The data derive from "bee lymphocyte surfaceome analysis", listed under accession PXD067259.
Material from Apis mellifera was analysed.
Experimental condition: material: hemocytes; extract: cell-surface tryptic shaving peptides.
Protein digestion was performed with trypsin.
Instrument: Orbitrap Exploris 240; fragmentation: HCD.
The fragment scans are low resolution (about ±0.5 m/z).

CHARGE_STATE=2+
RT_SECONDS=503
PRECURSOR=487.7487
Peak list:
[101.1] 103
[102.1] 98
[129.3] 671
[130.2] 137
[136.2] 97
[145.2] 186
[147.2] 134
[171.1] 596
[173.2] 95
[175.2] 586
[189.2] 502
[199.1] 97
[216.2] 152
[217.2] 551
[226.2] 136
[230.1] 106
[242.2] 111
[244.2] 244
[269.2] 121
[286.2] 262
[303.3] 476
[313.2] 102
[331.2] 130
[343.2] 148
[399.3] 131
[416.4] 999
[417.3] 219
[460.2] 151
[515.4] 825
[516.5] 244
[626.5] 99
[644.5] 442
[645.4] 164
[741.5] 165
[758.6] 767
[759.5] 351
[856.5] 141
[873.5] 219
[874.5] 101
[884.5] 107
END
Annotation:
ion	m/z
y_1	175.2
y_2	303.3
y_3	416.4
y_4	515.4
y_5	644.5
y_6	758.6
y_7	873.5
b_2	217.2
b_3	331.2
b_4	460.2
y_2-17	286.2
y_3-17	399.3
y_5-18	626.5
y_6-17	741.5
y_7-17	856.5
b_2-18	199.1
b_3-18	313.2
a_2	189.2
y_3 13C	417.3
y_4 13C	516.5
y_5 13C	645.4
y_6 13C	759.5
y_7 13C	874.5
Suggested sequence: TDNEVIQR 0.99
Calculated monoisotopic mass: 973.4829 Da
Explained intensity: 70%
Cleavages seen: 7 of 7
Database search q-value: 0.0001
Source protein: Heat shock protein 83 (412150, A0A7M7R608)
Position in protein: 44-51